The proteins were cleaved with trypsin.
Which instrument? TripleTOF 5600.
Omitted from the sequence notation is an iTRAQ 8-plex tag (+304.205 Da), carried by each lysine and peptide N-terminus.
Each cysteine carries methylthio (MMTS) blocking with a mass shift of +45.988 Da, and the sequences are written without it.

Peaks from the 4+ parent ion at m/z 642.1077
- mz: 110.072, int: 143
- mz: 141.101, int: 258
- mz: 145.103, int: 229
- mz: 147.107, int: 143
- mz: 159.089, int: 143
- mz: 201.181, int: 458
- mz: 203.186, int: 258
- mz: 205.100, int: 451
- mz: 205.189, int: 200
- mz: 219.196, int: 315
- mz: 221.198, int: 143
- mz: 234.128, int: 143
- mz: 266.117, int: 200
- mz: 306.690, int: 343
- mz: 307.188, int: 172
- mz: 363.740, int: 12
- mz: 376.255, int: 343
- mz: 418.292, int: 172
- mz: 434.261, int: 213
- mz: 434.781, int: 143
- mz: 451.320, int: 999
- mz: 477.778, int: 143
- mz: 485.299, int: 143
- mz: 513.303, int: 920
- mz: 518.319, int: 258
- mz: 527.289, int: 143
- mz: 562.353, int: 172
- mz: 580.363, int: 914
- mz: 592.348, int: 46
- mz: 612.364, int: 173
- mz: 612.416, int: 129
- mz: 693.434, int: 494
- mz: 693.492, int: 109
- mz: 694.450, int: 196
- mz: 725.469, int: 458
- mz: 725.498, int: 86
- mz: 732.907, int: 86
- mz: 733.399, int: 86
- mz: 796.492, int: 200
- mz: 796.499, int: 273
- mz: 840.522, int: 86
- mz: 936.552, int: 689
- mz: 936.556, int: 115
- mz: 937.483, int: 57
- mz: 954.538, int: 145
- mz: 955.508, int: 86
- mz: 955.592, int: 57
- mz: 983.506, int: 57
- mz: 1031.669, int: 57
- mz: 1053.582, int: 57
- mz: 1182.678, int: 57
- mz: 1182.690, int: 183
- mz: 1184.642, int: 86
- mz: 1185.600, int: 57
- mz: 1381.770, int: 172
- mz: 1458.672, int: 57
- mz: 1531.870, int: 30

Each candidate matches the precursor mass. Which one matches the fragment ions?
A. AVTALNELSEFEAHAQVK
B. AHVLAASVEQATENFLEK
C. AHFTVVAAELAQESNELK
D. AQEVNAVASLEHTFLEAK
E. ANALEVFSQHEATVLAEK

B, sequence AHVLAASVEQATENFLEK. Per candidate, the matched b and y ions number 2 for A, 14 for B, 5 for C, 2 for D and 4 for E.

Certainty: almost certain, 99%
Peaks accounted for: 451.32 is y1, 513.30 is b2, 580.36 is y2, 936.55 is y5-18, 693.43 is y3, 725.47 is b4, 306.69 is b3^2+, 376.26 is b1, 796.50 is b5, 518.32 is b8-18^2+, 562.35 is y2-18, 1381.77 is b11, 954.54 is y5, 110.07 is H immonium, 477.78 is y5^2+, 936.56 is b7-18, 840.52 is y4, 732.91 is b12-18^2+, 733.40 is b12-17^2+, 1184.64 is y7, 1182.68 is b9